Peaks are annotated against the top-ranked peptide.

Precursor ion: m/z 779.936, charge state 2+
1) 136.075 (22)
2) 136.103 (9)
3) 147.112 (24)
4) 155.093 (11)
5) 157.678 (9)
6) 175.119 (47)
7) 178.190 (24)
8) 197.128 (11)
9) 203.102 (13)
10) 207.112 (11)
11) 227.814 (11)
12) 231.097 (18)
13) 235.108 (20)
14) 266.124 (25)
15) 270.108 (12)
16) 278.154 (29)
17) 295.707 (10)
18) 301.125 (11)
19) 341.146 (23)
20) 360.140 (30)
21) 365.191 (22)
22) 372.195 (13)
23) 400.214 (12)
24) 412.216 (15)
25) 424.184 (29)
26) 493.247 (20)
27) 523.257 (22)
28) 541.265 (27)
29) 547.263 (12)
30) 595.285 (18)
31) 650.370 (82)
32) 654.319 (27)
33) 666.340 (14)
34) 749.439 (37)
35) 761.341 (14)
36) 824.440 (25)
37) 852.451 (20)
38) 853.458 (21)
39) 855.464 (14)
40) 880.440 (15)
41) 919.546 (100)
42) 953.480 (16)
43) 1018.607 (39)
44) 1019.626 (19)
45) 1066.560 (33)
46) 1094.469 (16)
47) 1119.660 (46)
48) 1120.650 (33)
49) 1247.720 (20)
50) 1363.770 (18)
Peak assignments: 175.119: y1 +R | 650.370: y5 | 749.439: y6 +V | 919.546: y8 +GL | 1018.607: y9 +V | 1119.660: y10 +T | 197.128: b2 +VP | 541.265: b6 | 523.257: b6-H2O | 270.108: internal PDG | 341.146: internal PDGA
ID: VPDGATVGLVPQLHR, 0.99
Chemical formula: C69H115N21O20 | Matched intensity: 38% | From protein: Plexin-B3 (PLXNB3, Q9ULL4) | Location: 1612-1626 | Organism: Homo sapiens | Order not fixed by the main ion series: V1-P2, D3-A5, G8-L9, P11-H14

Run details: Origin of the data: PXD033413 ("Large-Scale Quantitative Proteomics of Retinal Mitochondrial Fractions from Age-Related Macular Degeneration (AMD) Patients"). Sample origin: Homo sapiens. Conditions of this sample: material: retinal pigment epithelium, organelle-enriched fraction; clinical group: no AMD (Minnesota Grading System stage 1). Peptides were produced with trypsin as the protease. Mass spectrometer: Orbitrap Fusion Lumos.